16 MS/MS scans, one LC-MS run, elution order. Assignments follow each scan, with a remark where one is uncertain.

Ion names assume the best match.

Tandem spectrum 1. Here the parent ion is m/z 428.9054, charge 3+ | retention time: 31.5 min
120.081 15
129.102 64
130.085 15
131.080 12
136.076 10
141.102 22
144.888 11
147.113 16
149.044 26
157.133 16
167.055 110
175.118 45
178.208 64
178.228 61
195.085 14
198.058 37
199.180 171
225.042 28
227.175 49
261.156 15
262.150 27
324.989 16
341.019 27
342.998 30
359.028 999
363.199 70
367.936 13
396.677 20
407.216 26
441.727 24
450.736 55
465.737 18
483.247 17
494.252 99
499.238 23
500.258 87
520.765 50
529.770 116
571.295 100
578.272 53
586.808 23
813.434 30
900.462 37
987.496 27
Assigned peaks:
175.118	y1
262.150	y2
363.199	y3
500.258	y4
571.295	y5
813.434	y6
407.216	y6++
900.462	y7
450.736	y7++
987.496	y8
494.252	y8++
529.770	y9++
227.175	b2
441.727	y7-H2O++
520.765	y9-H2O++
199.180	a2
Sequence: LLASSK[GG]AHTSR
How sure: 99%
Runners-up: none in contention
Calculated monoisotopic mass: 1283.6946 Da | Bond coverage: 9 of 10 | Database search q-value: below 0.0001 | Observed mass: 1283.694 Da

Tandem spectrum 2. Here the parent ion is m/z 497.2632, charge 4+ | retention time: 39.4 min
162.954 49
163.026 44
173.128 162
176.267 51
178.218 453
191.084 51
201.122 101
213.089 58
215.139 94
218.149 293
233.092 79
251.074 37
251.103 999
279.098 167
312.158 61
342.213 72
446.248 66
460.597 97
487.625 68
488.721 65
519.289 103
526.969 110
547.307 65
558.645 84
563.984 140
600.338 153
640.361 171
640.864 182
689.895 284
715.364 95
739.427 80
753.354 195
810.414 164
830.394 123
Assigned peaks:
218.149	y2
810.414	y7
519.289	y9++
640.361	y10++
689.895	y11++
739.427	y12++
526.969	y13+++
279.098	b2
201.122	y2-NH3
251.103	a2
342.213	internal VK[GG]
640.864	y10++ iso1
Sequence: DYETVVK[GG]VKPHDKDAK
How sure: 90%
Runners-up: DYETVVKVK[GG]PHDKDAK (prob. 5%)
Calculated monoisotopic mass: 1985.0218 Da | Bond coverage: 8 of 15 | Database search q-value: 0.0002 | Observed mass: 1985.024 Da

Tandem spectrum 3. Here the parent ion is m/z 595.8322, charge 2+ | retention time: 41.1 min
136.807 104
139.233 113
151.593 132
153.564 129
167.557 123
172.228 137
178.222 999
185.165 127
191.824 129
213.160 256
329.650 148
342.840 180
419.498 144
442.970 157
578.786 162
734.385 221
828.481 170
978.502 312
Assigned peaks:
734.385	y7
978.502	y9
213.160	b2
185.165	a2
Sequence: VLLMGK[GG]SGSGK
How sure: 50%
Runners-up: VLLMGKSGSGK[GG] (prob. 10%)
Observed mass: 1189.650 Da

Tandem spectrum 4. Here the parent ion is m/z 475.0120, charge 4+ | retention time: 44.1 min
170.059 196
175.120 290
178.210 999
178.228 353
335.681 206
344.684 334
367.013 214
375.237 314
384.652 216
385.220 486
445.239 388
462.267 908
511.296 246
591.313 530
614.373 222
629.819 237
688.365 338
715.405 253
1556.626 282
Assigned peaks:
175.120	y1
375.237	y3
462.267	y4
591.313	y5
688.365	y6
344.684	y6++
385.220	b3
511.296	b10++
445.239	y4-NH3
335.681	y6-H2O++
Sequence: AAK[GG]AAGARPLTSPESLSR
How sure: 90%
Runners-up: none in contention
Calculated monoisotopic mass: 1896.0177 Da | Bond coverage: 7 of 17 | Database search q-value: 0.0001 | Observed mass: 1896.019 Da

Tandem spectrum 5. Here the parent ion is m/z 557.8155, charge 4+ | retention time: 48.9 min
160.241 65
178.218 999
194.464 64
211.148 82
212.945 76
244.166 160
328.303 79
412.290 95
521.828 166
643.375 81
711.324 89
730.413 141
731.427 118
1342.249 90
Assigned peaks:
244.166	y2
643.375	y7
730.413	y8
521.828	b10++
Sequence: KKPRPPPALGPEETSASAGLPK
How sure: 60%
Runners-up: none in contention
Observed mass: 2227.233 Da

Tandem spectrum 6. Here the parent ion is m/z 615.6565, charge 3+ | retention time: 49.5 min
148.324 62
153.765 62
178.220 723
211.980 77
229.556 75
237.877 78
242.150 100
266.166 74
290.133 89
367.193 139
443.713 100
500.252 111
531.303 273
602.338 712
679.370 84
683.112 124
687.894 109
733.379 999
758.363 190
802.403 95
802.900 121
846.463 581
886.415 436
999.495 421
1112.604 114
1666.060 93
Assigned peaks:
531.303	y3
602.338	y4
733.379	y5
367.193	y5++
846.463	y6
802.403	y12++
242.150	b2
886.415	b7
443.713	b7++
999.495	b8
500.252	b8++
802.900	y12++ iso1
Sequence: IQKEEEEILMANK[GG]R
How sure: 90%
Runners-up: none in contention
Calculated monoisotopic mass: 1843.9462 Da | Bond coverage: 6 of 13 | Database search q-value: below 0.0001 | Observed mass: 1843.948 Da

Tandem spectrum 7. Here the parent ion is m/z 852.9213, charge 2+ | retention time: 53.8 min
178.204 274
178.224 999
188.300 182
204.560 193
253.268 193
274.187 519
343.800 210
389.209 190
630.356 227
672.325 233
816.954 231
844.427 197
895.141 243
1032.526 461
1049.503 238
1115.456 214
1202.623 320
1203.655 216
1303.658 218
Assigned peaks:
274.187	y2
389.209	y3
630.356	y6
1032.526	y8
1202.623	y10
1303.658	y11
Sequence: DATNTGIK[GG]C[Carbamidomethyl]AGIDVR
How sure: 90%
Runners-up: none in contention
Calculated monoisotopic mass: 1703.8261 Da | Bond coverage: 6 of 14 | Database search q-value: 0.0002 | Observed mass: 1703.828 Da

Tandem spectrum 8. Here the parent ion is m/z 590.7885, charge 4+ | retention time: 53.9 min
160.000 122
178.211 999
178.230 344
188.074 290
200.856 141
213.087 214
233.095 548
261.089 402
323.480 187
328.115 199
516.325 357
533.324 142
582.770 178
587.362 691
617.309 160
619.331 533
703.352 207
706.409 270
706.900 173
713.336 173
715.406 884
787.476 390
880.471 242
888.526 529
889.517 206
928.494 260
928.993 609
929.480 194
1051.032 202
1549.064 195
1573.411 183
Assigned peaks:
516.325	y3
587.362	y4
787.476	y6
888.526	y7
715.406	y12++
928.494	y16++
619.331	y16+++
261.089	b2
233.095	a2
213.087	internal DP
328.115	internal DPD
Sequence: MEEDPDDVPHGHITSLAVK[GG]R
How sure: 90%
Runners-up: none in contention
Calculated monoisotopic mass: 2359.1227 Da | Bond coverage: 7 of 19 | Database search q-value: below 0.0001 | Observed mass: 2359.125 Da

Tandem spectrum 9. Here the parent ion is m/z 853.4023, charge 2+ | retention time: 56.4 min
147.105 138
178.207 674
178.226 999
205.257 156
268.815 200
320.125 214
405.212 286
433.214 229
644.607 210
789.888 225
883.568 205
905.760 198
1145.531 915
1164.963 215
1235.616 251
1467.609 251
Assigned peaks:
1145.531	y9
320.125	b3
433.214	b4
405.212	a4
Sequence: DFGIQPVEDK[GG]GAC[Carbamidomethyl]R
How sure: 60%
Runners-up: none in contention
Observed mass: 1704.790 Da

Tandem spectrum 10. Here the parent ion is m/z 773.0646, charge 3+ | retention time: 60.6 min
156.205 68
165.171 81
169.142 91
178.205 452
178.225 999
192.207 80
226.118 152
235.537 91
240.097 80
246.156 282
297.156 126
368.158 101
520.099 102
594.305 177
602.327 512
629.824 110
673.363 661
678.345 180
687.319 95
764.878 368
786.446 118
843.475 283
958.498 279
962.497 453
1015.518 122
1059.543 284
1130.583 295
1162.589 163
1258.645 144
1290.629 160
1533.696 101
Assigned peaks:
246.156	y2
602.327	y6
673.363	y7
786.446	y8
843.475	y9
958.498	y10
1130.583	y12
678.345	y14++
962.497	b7
1059.543	b8
594.305	b9++
1258.645	b10
629.824	b10++
226.118	internal PQ
297.156	internal APQ
Sequence: K[GG]EVKYEAPQATDGLAGALDAR
How sure: 55%
Runners-up: KEVK[GG]YEAPQATDGLAGALDAR (prob. 40%)
Observed mass: 2316.172 Da

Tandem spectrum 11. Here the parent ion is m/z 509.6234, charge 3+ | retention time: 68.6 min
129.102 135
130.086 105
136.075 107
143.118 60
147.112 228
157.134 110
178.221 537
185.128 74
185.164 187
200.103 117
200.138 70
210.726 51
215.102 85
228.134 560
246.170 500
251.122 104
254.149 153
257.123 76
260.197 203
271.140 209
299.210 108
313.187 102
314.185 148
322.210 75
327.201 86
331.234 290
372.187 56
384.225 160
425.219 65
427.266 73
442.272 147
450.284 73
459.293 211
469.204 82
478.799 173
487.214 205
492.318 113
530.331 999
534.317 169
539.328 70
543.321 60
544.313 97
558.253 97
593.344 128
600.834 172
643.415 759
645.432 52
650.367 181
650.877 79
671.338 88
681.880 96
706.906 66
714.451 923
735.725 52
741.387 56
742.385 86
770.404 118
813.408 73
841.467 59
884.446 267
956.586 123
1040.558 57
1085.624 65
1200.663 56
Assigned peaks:
147.112	y1
260.197	y2
331.234	y3
459.293	y4
530.331	y5
643.415	y6
322.210	y6++
714.451	y7
956.586	y8
478.799	y8++
1085.624	y9
543.321	y9++
1200.663	y10
600.834	y10++
650.367	y11++
706.906	y12++
228.134	b3
327.201	b4
813.408	b7
884.446	b8
129.102	y1-H2O
130.086	y1-NH3
442.272	y4-NH3
534.317	y9-H2O++
681.880	b13-H2O++
200.138	a3
299.210	a4
157.134	internal AL-CO
185.128	internal AL
200.103	internal AQ
215.102	internal VD
271.140	internal AQA
313.187	internal LAQ
314.185	internal K[GG]A
372.187	internal EK[GG]
384.225	internal ALAQ
427.266	internal K[GG]AL
469.204	internal DEK[GG]-H2O
487.214	internal DEK[GG]
558.253	internal DEK[GG]A
Sequence: GGLVDEK[GG]ALAQALK
How sure: 99%
Runners-up: none in contention
Calculated monoisotopic mass: 1525.8464 Da | Bond coverage: 12 of 13 | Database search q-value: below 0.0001 | Observed mass: 1525.848 Da

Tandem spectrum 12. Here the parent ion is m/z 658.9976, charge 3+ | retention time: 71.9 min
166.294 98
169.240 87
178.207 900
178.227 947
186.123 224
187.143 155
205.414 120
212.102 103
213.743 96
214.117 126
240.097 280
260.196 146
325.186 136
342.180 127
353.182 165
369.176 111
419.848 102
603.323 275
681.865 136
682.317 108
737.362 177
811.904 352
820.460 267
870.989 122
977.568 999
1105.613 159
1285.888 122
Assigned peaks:
260.196	y2
187.143	y3++
820.460	y7
681.865	y10++
811.904	y12++
240.097	b2
353.182	b3
212.102	a2
325.186	a3
Sequence: [Gln->pyro-Glu]-QQIMEK[GG]HYGFNEILK
How sure: 90%
Runners-up: none in contention
Calculated monoisotopic mass: 1973.9669 Da | Bond coverage: 6 of 14 | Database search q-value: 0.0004 | Observed mass: 1973.971 Da

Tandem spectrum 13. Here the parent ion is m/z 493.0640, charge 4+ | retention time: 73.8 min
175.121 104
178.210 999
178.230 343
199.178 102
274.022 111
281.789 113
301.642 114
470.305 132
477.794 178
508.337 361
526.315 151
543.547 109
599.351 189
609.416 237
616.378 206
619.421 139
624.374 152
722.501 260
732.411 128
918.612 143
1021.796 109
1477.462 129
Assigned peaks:
609.416	y5
722.501	y6
918.612	y8
508.337	y9++
470.305	b4
599.351	b5
477.794	b7++
526.315	b8++
624.374	b10++
619.421	internal PPVLVL
Sequence: RVTLEK[GG]LPPVLVLHLK
How sure: 90%
Runners-up: none in contention
Calculated monoisotopic mass: 1968.2248 Da | Bond coverage: 6 of 15 | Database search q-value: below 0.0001 | Observed mass: 1968.227 Da

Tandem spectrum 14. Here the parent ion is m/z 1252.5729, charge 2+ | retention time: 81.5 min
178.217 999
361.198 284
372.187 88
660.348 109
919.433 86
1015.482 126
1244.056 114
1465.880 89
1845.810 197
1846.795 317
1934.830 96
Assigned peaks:
361.198	y2
660.348	y5
1845.810	y15
372.187	b2
1244.056	prec-NH3++
Sequence: EK[GG]SLSPQDEQC[Carbamidomethyl]AVEEALDWR
How sure: 60%
Runners-up: none in contention
Observed mass: 2503.131 Da

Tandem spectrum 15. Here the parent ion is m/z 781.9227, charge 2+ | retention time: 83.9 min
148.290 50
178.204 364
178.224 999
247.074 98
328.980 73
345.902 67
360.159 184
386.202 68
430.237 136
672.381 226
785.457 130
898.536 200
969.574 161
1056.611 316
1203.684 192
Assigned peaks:
430.237	y4
672.381	y5
785.457	y6
898.536	y7
969.574	y8
1056.611	y9
1203.684	y10
247.074	b2
360.159	b3
Sequence: MDLFSALIK[GG]GPTR
How sure: 99%
Runners-up: none in contention
Calculated monoisotopic mass: 1561.8286 Da | Bond coverage: 8 of 12 | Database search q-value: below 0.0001 | Observed mass: 1561.831 Da

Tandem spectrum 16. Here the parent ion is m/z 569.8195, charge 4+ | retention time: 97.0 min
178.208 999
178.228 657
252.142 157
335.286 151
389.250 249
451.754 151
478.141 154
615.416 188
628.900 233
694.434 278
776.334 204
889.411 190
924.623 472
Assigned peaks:
389.250	y2
615.416	y4
924.623	y7
628.900	y10++
694.434	y11++
776.334	b7
889.411	b8
Sequence: FDDPGLMLMGFKPLVLLK[GG]K
How sure: 85%
Runners-up: none in contention
Calculated monoisotopic mass: 2275.2473 Da | Bond coverage: 6 of 18 | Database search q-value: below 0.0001 | Observed mass: 2275.249 Da

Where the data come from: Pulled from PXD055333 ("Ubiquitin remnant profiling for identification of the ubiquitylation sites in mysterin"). Material from Homo sapiens was analysed. Experimental condition: strain: HEK293T; material: cells; genotype: mysterin RZ finger mutant (H4509A) overexpression; extract: K-ε-GG ubiquitin remnant peptide enrichment. enzyme=trypsin. Spectra were recorded on Orbitrap Fusion Lumos using HCD fragmentation.